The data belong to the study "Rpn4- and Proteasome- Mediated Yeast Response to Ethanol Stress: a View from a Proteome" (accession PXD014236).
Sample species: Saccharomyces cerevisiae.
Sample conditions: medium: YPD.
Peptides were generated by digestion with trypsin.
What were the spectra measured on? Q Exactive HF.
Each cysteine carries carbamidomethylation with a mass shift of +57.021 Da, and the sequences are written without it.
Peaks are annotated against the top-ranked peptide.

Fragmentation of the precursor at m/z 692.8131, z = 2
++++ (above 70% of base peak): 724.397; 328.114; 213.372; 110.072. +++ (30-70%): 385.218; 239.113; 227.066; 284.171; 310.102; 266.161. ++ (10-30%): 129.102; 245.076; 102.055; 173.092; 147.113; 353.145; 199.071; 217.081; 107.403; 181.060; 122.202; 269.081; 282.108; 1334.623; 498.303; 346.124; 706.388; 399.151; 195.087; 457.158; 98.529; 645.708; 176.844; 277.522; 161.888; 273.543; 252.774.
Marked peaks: y1 +K (147.11) | y2 +H (284.17) | y3 +T (385.22) | y4 +I (498.30) | y6 +PE (724.40) | b2 +ED (245.08) | b3 +T (346.12) | y1-H2O (129.10) | y2-H2O (266.16) | y6-H2O (706.39) | b2-H2O (227.07) | b3-H2O (328.11) | b4-H2O (399.15) | a1 (102.06) | a2 (217.08) | int(TA) (173.09) | int(TH) (239.11) | immonium H (110.07)
Rank 1: EDTAEDPEITHK, probability 99%
Molecular formula: C57H89N15O25
Precursor error: -2.7 ppm
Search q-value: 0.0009
Observed mass: 1383.612 Da